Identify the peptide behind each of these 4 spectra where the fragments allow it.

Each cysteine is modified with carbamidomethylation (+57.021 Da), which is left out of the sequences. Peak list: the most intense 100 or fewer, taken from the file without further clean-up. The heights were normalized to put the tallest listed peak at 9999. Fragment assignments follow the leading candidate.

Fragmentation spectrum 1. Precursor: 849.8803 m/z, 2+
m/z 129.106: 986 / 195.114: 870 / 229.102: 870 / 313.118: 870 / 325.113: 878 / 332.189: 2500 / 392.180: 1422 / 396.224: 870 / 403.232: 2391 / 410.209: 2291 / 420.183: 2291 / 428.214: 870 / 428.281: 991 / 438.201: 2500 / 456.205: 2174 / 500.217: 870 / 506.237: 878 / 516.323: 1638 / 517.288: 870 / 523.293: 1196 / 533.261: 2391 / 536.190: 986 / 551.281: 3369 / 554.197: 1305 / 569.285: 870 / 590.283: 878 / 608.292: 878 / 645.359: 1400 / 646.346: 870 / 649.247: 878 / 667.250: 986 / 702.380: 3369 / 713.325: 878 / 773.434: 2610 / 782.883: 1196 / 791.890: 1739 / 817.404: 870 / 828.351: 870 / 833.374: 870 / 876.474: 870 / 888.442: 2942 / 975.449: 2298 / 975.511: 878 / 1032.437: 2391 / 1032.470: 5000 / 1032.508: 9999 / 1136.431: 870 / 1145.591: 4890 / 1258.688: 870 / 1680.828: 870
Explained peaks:
- y12, 1032.508
- y13, 1145.591
- y8, 702.380
- y10, 888.442
- y9, 773.434
- y4, 332.189
- y5, 403.232
- b5-H3PO4, 456.205
- y6, 516.323
- y7, 645.359
- b5, 554.197
- b5-H2O, 536.190
- b6-H2O, 649.247
- b6-H3PO4, 569.285
- y14, 1258.688
Assignment: EGS[+79.9663]SLLGSDAGELAGAGK (0.65) / EGSS[+79.9663]LLGSDAGELAGAGK (0.35)
Localization is not certain.

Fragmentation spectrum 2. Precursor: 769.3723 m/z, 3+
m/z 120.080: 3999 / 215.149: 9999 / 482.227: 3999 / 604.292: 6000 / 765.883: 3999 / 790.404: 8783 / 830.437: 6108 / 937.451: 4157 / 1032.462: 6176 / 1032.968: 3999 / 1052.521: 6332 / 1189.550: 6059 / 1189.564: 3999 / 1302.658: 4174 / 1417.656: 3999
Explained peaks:
- y7, 790.404
- y9, 1052.521
- y11, 1302.658
- immonium F, 120.080
- b5-H2O, 482.227
- y13^2, 765.883
- y10, 1189.564
- y12, 1417.656
Assignment: ELADAFELDIHDFSVSEVNR (0.90)

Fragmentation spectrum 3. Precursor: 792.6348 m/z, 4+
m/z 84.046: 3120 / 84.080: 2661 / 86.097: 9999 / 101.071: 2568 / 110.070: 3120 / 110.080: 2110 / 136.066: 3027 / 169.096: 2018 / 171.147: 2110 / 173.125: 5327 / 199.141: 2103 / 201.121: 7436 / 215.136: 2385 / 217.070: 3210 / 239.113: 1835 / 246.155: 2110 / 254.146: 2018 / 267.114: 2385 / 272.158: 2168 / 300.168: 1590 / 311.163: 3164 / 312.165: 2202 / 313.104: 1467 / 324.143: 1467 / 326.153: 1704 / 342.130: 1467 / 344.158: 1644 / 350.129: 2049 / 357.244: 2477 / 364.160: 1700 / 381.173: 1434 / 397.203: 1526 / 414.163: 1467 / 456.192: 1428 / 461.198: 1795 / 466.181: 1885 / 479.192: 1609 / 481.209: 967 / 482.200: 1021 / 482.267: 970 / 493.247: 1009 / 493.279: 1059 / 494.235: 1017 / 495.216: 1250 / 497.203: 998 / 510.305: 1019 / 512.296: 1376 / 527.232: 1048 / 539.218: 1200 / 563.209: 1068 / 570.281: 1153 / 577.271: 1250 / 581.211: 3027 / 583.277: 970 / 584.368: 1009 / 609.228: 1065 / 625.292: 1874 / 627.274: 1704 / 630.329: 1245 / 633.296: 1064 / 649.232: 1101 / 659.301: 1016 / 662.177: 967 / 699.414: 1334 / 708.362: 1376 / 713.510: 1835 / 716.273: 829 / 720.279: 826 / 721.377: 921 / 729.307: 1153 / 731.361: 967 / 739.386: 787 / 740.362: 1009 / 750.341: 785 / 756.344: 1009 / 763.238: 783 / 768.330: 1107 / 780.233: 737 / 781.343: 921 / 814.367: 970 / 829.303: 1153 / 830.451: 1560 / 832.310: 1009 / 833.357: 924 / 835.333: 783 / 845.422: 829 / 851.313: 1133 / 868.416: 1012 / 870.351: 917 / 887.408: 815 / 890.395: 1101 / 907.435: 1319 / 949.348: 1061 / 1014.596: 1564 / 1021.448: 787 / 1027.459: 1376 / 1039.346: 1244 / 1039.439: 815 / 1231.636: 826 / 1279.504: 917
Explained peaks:
- immonium L/I, 86.097
- immonium K-NH3, 84.080
- y3, 357.244
- a2, 171.147
- b2, 199.141
- y8, 830.451
- b4-H2O, 397.203
- y7, 699.414
- y6, 584.368
- b7-H2O, 740.362
- b8, 845.422
Assignment: VVSEITESNGSSSMASVCGASLALMDAGVPIK (0.60)

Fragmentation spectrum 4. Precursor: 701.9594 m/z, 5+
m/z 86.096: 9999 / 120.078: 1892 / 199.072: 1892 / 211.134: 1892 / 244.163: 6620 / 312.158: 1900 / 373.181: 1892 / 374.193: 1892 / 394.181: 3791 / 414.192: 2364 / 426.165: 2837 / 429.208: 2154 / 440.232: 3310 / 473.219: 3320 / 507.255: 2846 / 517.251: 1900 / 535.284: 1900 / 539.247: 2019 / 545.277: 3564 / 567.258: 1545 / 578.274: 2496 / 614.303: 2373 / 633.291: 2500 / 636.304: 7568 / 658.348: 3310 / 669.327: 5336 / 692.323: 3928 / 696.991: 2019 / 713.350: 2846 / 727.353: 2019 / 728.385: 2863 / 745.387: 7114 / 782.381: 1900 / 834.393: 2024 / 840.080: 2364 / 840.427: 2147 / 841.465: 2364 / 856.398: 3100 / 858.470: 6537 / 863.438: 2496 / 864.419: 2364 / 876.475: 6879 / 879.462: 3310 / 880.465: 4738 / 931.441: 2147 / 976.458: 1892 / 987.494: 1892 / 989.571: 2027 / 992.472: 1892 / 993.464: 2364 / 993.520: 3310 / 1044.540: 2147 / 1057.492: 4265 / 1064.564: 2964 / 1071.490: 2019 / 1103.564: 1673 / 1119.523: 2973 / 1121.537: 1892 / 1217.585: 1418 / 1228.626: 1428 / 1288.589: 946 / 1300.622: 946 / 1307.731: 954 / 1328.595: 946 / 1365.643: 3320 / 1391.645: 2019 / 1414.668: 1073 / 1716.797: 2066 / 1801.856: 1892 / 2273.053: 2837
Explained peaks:
- immonium L/I, 86.096
- internal PLYFD, 636.304
- b8-H2O, 745.387
- b9, 876.475
- y2, 244.163
- b9-H2O, 858.470
- y5, 669.327
- b6-H2O, 545.277
- y7^2, 440.232
- b7-H2O, 658.348
- y7, 879.462
- y8, 993.520
- internal YFD, 426.165
- b10, 989.571
- internal LYFD, 539.247
- internal PVD, 312.158
- immonium F, 120.078
- y8-NH3, 976.458
- b23-H2O^2, 1103.564
Assignment: LAGTGYLSILPVDQGVEHSAGASFAANPLYFDPK (0.60)

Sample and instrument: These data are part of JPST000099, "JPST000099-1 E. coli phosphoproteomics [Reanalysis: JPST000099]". Origin (species): Escherichia coli. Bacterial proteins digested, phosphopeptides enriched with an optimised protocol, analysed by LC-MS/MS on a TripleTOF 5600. Proteolysis: trypsin. Acquired on TripleTOF 5600.